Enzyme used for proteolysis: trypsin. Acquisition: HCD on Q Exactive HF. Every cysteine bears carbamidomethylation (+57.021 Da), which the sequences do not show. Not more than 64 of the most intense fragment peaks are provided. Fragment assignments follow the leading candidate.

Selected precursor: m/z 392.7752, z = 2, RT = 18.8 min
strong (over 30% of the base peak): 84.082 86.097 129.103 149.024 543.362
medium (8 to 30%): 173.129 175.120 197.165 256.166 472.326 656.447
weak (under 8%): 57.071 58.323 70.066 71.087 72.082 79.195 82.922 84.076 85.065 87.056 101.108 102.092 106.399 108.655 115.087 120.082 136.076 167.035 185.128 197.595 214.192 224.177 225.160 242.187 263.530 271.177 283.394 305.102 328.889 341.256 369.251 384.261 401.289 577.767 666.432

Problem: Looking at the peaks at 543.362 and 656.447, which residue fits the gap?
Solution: The distance between the peaks is 113.085, which fits the residue mass of leucine or isoleucine (L/I), 113.084.

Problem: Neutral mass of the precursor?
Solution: 783.536 Da, where the mass equals 2 times (m/z − 1.00728).

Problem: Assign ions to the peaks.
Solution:
| m/z | ion |
|---|---|
| 175.120 | y1 +R |
| 401.289 | y3 +LI |
| 472.326 | y4 +A |
| 543.362 | y5 +A |
| 656.447 | y6 +L |
| 242.187 | b2 +KL |
| 384.261 | b4 +AA |
| 271.177 | y2-NH3 |
| 224.177 | b2-H2O |
| 225.160 | b2-NH3 |
| 101.108 | a1 |
| 214.192 | a2 |
| 256.166 | internal LAA |
| 369.251 | internal LAAL |
| 84.082 | imm(K-NH3) |
| 86.097 | imm(L/I) |

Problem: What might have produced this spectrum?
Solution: KLAALIR
How sure: secure

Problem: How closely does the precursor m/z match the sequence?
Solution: Using the theoretical m/z of 392.7738, one obtains an error of +3.6 ppm.

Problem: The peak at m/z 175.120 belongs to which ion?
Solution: m/z 175.120: y1, the last residue (R), charge 1+.

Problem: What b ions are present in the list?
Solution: b2 and b4.